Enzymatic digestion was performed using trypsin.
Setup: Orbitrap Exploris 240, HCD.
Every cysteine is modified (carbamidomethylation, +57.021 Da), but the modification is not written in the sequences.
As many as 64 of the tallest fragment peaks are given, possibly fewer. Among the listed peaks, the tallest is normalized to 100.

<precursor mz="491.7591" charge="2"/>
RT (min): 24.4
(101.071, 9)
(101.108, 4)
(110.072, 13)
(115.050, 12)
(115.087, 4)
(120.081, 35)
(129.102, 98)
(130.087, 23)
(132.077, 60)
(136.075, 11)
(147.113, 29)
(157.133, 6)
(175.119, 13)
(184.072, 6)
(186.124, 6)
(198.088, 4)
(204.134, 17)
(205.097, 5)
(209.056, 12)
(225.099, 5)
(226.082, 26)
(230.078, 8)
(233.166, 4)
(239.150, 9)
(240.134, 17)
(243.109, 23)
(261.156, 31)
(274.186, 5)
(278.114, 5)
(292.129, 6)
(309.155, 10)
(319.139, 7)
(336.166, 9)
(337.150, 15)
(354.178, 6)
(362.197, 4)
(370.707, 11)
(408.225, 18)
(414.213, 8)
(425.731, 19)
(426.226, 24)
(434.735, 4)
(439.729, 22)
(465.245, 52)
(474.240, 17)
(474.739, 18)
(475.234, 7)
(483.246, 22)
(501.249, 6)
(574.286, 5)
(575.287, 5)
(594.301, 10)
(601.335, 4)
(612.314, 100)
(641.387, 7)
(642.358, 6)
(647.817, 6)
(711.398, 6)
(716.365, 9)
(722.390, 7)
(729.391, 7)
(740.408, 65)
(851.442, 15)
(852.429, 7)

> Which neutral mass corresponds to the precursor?
Mass (neutral) 981.504 Da, computed as (m/z − 1.00728) × 2.

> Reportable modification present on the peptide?
The answer is no.

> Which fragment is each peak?
y1: 147.113
y2: 204.134
y3: 261.156
y4: 408.225
y5: 465.245
y6: 612.314
y7: 740.408
y7++: 370.707
y8++: 434.735
b2: 243.109
b5: 575.287
y1-H2O: 129.102
y1-NH3: 130.087
y2-H2O: 186.124
y7-NH3++: 362.197
y8-NH3: 851.442
y8-NH3++: 426.226
b2-H2O: 225.099
b2-NH3: 226.082
b3-NH3: 354.178
b4-NH3: 501.249
parent-NH3++: 483.246
internal GG: 115.050
internal FG: 205.097
internal GFGG: 319.139
imm Q: 101.071
imm K: 101.108
imm F: 120.081

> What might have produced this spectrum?
NQKFGFGGK - almost certain, 99%

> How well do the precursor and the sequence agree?
Computed m/z 491.7589, giving +0.4 ppm error.